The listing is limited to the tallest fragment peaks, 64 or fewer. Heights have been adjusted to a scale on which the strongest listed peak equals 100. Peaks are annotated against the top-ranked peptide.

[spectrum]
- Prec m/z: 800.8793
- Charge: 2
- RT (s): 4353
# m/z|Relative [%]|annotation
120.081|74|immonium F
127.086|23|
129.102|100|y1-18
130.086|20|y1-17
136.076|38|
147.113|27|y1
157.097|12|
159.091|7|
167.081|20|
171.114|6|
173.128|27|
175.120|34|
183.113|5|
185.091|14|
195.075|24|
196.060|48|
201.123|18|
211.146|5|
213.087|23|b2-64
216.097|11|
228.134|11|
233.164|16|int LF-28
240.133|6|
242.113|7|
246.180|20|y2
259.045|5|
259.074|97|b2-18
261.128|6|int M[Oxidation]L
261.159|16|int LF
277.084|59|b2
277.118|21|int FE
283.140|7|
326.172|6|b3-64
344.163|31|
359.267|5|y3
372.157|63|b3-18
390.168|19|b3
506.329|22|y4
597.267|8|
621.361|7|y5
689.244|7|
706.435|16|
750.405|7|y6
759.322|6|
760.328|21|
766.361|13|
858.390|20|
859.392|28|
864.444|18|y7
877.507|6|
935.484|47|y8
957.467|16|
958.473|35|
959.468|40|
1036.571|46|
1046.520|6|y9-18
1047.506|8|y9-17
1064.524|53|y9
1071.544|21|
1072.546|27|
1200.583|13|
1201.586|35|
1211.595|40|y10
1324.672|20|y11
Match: EM[Oxidation]LFEANEDFIVK
Certainty: near certain, 99%
Modifications: oxidation on M2; Calculated mass: 1599.7491 Da; Intensity explained: 53%; Organism: Dreissena polymorpha; Measured neutral mass: 1599.744 Da; Residues the ladder does not order: E1-M2

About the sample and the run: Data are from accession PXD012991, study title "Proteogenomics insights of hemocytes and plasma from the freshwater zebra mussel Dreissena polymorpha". The material is from Dreissena polymorpha. Proteogenomic study of zebra mussel hemolymph combining RNA-seq-derived protein databases with shotgun proteomics to discover immune proteins in hemocytes and plasma. Four hemolymph-derived protein samples were analysed. The proteins had been digested by trypsin. Instrument of acquisition: Q Exactive.